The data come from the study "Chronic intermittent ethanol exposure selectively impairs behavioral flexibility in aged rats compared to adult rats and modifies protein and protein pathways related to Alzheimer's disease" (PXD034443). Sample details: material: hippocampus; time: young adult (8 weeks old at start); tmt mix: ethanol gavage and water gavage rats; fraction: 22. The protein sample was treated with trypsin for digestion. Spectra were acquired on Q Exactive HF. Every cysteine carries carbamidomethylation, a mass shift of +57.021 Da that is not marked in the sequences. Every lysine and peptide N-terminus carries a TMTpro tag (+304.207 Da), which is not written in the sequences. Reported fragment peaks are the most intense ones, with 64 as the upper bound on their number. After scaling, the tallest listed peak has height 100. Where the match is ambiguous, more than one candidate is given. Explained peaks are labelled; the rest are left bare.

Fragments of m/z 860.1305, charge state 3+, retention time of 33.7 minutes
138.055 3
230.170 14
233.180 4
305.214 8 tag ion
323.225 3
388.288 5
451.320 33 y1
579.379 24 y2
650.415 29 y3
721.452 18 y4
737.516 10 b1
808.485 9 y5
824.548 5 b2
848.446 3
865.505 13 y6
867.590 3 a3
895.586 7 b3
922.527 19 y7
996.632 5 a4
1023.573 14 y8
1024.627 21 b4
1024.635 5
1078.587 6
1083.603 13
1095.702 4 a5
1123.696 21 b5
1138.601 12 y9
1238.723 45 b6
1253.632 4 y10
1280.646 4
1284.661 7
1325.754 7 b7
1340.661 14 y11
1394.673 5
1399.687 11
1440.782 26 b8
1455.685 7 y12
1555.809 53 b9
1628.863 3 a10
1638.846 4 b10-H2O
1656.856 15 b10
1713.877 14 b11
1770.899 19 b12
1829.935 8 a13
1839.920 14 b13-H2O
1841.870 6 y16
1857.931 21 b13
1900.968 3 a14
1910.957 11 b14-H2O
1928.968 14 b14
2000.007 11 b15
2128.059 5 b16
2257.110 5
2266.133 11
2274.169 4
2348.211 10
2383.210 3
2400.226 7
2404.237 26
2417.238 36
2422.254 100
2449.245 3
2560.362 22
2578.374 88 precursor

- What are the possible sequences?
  {"KSAEVDSDDTGGSAAQK": "99%"}

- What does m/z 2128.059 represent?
  What appears at m/z 2128.059 is b16, namely the first 16 residues (KSAEVDSDDTGGSAAQ), charge 1+.

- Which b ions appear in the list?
  b1, b2, b3, b4, b5, b6, b7, b8, b9, b10, b11, b12, b13, b14, b15 and b16.

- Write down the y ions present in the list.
  y1, y2, y3, y4, y5, y6, y7, y8, y9, y10, y11, y12 and y16.

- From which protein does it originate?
  Kinesin-1 heavy chain (Kif5b, Q2PQA9), residues 813 to 829.